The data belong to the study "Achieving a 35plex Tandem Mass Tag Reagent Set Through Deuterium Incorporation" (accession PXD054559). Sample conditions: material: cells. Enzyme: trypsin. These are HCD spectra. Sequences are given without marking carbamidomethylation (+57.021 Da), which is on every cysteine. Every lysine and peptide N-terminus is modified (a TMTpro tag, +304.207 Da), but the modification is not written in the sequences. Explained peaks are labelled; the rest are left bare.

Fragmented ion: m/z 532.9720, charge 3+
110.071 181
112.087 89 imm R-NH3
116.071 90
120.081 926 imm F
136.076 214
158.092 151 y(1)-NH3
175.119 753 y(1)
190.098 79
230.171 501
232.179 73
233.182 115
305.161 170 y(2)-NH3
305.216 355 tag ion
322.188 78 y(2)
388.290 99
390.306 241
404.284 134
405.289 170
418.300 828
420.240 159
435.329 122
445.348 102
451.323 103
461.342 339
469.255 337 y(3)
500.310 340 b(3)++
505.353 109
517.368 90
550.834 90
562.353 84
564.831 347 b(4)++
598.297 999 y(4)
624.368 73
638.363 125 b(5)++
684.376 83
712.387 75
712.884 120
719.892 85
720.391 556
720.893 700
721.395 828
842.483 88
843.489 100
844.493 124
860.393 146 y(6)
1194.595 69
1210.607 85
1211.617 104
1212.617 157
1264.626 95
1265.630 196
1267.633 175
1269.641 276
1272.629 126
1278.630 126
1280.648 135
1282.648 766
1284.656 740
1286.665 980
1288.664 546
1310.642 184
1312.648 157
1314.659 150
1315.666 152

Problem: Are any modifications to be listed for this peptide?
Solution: The answer is no.

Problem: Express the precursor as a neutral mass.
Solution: 1595.894 Da, where the mass equals 3 times (m/z − 1.00728).

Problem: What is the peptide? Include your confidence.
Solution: KFDEFFR [99%]

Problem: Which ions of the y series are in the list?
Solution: y1, y2, y3, y4 and y6.

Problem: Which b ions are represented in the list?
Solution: b3, b4 and b5.

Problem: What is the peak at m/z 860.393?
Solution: m/z 860.393 is identified as y(6), representing the last 6 residues (FDEFFR), charge 1+.

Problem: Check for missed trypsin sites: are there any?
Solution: The count is 1, after K1.